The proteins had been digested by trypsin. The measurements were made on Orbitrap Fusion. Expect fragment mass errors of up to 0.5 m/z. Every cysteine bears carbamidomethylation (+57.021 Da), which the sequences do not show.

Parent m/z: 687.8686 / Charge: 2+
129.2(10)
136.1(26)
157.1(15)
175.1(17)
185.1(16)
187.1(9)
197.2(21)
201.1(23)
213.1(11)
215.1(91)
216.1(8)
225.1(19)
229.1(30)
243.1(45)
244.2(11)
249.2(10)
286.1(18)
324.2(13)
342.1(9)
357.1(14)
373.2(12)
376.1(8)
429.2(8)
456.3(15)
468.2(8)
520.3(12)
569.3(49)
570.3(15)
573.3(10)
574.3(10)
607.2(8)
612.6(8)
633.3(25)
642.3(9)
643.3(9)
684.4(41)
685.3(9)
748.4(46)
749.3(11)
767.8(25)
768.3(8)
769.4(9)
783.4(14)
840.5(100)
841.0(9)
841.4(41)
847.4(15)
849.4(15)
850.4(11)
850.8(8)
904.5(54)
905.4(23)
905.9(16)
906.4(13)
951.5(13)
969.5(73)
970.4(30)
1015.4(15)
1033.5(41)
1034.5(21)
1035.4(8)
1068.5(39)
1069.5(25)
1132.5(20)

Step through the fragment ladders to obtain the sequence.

From precursor m/z 687.8686 and charge 2+, the neutral mass comes to 1373.723 Da.

y series, read from the C-terminus, beginning at water plus a proton (19.018):
y1 175.1: +156.1 = R
y3 373.2: +198.1 = maybe P + T, or V + V; order not shown
y4 520.3: +147.1 = possibly F, or M(+15.99)
y5 633.3: +113.0 = L/I
y6 748.4: +115.1 = D
y7 847.4: +99.0 = V
y8 904.5: +57.1 = G
y9 1033.5: +129.0 = E
y10 1132.5: +99.0 = V
What is left from the last y ion to MH+: 242.2 = maybe E + L/I, or K/Q + N; order not shown

The b-ion series, read from the N-terminus, with a start of 1.007 (one proton):
b2 243.1: +242.1 = maybe E + L/I, or K/Q + N; order not shown
b3 342.1: +99.0 = V

These singly charged ions give only part of the sequence: (242.1 Da)VEGVDL(147.1 Da)(198.1 Da)R. Any L could be I.

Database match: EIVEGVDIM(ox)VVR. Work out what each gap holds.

242.1: EI, 242.127 by calculation
147.1: M(ox), 147.035 by calculation
198.1: VV, 198.137 by calculation
The whole peptide comes to 1373.722 Da, against 1373.723 measured.

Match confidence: 0.99
Matched peaks: 157.1 = y1-H2O | 175.1 = y1 | 215.1 = a2 | 225.1 = b2-H2O | 243.1 = b2 | 324.2 = b3-H2O | 342.1 = b3 | 373.2 = y3 | 520.3 = y4 | 633.3 = y5 | 748.4 = y6 | 749.3 = y6 iso1 | 847.4 = y7 | 904.5 = y8 | 905.4 = y8 iso1 | 1015.4 = y9-H2O | 1033.5 = y9 | 1034.5 = y9 iso1 | 1132.5 = y10